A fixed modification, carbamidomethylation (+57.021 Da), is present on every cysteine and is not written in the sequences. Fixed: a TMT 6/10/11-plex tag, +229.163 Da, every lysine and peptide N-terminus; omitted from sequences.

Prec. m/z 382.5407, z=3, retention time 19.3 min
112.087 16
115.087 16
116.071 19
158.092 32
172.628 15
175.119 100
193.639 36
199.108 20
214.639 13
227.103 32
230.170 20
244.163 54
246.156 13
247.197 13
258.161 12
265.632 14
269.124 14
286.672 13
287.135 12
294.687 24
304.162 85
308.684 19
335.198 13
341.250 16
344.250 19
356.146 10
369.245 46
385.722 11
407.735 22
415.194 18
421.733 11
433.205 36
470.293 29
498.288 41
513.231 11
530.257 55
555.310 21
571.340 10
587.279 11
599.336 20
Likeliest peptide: RETPEER
Posterior probability: 99%
Modifications: only the fixed ones | Chemical formula: C44[13C]4H81N14[15N]O17 | Monoisotopic mass: 1144.6039 Da | Matched intensity: 61% | Bonds covered: 6 of 6 | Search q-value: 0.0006 | Observed mass: 1144.600 Da
Marked peaks: {"112.087": "immonium R-NH3", "158.092": "y1-NH3", "175.119": "y1", "193.639": "b1(2+)", "199.108": "TP internal", "227.103": "PE internal", "230.170": "tag ion", "258.161": "b2(2+)", "265.632": "y4(2+)", "287.135": "y2-NH3", "304.162": "y2", "308.684": "b3(2+)", "356.146": "PEE internal", "415.194": "y3-H2O", "421.733": "b5(2+)", "433.205": "y3", "498.288": "b2-NH3", "513.231": "y4-NH3", "530.257": "y4", "599.336": "b3-NH3"}

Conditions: The study's record names Homo sapiens and Mus musculus. Sample conditions: material: patient-derived xenograft tumor; clinical group: ER-positive breast cancer; fraction: 04. Protease for the digest: trypsin. Setup: LTQ Orbitrap, HCD.